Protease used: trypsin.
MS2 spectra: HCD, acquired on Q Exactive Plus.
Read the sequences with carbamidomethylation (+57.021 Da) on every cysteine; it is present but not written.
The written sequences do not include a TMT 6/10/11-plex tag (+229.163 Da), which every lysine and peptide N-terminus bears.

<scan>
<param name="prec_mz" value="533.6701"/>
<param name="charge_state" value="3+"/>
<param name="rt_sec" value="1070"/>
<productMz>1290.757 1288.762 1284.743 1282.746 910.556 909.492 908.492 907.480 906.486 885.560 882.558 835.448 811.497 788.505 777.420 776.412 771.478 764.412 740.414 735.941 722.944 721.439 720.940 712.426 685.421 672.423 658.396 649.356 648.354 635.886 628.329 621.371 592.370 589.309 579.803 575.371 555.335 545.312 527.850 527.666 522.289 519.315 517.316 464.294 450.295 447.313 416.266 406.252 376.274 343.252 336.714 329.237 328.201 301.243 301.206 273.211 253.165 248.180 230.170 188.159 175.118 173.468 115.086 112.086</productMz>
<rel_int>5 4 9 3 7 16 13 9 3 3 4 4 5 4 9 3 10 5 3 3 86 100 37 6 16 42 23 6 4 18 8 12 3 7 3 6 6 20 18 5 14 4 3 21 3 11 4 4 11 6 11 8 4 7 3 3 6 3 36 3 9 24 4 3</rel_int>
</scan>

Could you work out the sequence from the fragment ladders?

Precursor neutral mass is 1597.988 Da (m/z 533.6701, charge state 3+).

Starting from water plus a proton (19.018), the y series reads from the C-terminus:
y1 376.274: +357.256 = K(+229.16)
y2 447.313: +71.039 = A
y3 575.371: +128.058 = Q
y4 672.423: +97.052 = P
The last y ion falls 926.57 short of MH+, which corresponds to a gap of unknown composition

The b-ion series, read from the N-terminus, with a start of 1.007 (one proton):
b1 329.237: +328.230 = V with the terminal +229.16
b2 416.266: +87.029 = S
b3 545.312: +129.046 = E
b4 658.396: +113.084 = L/I
b5 771.478: +113.082 = L/I

Joining the ladders at b 771.478 and y 672.423: 156.10 = R

The matched sequence, VSEILRPQAK, has a theoretical mass of 1597.992 Da. Note that the steps do not separate L from I.

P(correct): 0.99
Fragment matches:
mz,ion
376.27,y1
447.31,y2
575.37,y3
672.42,y4
336.71,y4(2+)
527.85,y7(2+)
592.37,y8(2+)
635.89,y9(2+)
329.24,b1
416.27,b2
545.31,b3
658.40,b4
771.48,b5
464.29,b6(2+)
328.20,y4-NH3(2+)
811.50,y5-NH3
406.25,y5-NH3(2+)
910.56,b6-NH3
301.24,a1
517.32,a3
527.67,precursor-H2O(3+)
112.09,immonium R-NH3
230.17,tag ion